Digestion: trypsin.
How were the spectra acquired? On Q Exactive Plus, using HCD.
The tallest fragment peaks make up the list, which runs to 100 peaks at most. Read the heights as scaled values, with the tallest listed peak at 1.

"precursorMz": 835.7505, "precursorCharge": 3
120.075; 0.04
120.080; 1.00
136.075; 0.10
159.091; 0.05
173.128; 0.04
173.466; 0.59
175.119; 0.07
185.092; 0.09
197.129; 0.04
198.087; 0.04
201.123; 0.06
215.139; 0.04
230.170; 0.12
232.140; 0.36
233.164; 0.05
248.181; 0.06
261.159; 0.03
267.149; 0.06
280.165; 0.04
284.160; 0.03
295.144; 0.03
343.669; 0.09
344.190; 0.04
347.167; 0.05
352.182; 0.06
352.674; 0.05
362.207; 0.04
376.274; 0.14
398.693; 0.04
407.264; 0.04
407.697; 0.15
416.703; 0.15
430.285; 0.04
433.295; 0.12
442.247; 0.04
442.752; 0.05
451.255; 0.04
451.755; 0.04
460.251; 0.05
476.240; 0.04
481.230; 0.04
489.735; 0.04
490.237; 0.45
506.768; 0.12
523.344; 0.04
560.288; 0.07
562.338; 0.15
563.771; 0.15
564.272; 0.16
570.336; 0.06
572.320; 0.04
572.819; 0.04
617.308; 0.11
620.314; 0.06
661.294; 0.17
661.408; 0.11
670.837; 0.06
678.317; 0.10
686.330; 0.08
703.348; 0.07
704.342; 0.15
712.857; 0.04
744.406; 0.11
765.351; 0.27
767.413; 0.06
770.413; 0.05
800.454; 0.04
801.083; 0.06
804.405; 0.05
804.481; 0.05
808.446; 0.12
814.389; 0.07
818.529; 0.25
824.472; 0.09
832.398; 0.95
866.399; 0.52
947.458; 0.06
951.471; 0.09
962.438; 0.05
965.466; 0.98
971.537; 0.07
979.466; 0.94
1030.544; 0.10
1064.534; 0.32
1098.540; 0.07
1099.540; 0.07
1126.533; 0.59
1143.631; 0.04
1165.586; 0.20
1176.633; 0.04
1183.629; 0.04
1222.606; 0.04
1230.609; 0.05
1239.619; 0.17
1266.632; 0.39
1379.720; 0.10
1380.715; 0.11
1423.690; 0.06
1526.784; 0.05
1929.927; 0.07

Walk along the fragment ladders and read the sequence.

A neutral mass of 2504.230 Da follows from the precursor at m/z 835.7505 with charge 3+.

The y-ion series, read from the C-terminus, with a start of 19.018 (water plus a proton):
y1 175.119: +156.101 = R
y2 232.140: +57.021 = G
y3 347.167: +115.027 = D
y4 460.251: +113.084 = L/I
y? 678.317: +218.066 = a gap, perhaps A + M(+15.99), or M + S
y? 765.351: +87.034 = S
y? 866.399: +101.048 = T
y? 965.466: +99.067 = V
y? 1064.534: +99.068 = V
y? 1165.586: +101.052 = T
y? 1266.632: +101.046 = T
y? 1379.720: +113.088 = L/I
y? 1526.784: +147.064 = F
Last y ion to whole peptide (MH+): 978.45 = a stretch that the mass alone does not identify

Take a proton (1.007) as the start and read the b series from the N-terminus:
b? 560.288: +559.281 = a stretch that the mass alone does not identify
b? 617.308: +57.020 = G
b? 704.342: +87.034 = S
b? 832.398: +128.056 = Q
b? 979.466: +147.068 = F
b? 1126.533: +147.067 = F
b? 1239.619: +113.086 = L/I

So far the sequence reads {559.281}GSQFFLTTVVTS{218.066}LDGR, with masses in place of the unread parts. I and L are not distinguished.

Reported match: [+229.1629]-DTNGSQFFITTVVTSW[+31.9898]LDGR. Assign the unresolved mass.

Gap 559.281 -> [+229.1629]-DTN (559.280)
Gap 218.066 -> W[+31.9898] (218.069)
The peptide's calculated mass is 2504.239 Da.

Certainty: 90%
Explained peaks: 175.119: y1, 232.140: y2, 347.167: y3, 460.251: y4, 678.317: y5, 765.351: y6, 866.399: y7, 965.466: y8, 1064.534: y9, 1165.586: y10, 1266.632: y11, 1379.720: y12, 1526.784: y13, 560.288: b3, 617.308: b4, 704.342: b5, 832.398: b6, 979.466: b7, 1126.533: b8, 1239.619: b9, 661.294: y5-NH3, 947.458: y8-H2O, 686.330: b5-H2O, 814.389: b6-H2O, 962.438: b7-NH3, 804.405: a6, 951.471: a7, 1098.540: a8, 173.128: int TV-CO, 197.129: int IT-H2O, 201.123: int TV, 215.139: int IT, 233.164: int FI-CO, 261.159: int FI, 267.149: int FF-CO, 295.144: int FF, 362.207: int FIT, 120.080: F immonium, 159.091: W immonium, 230.170: cleaved tag, 1099.540: a8 M+1, 1380.715: y12 M+1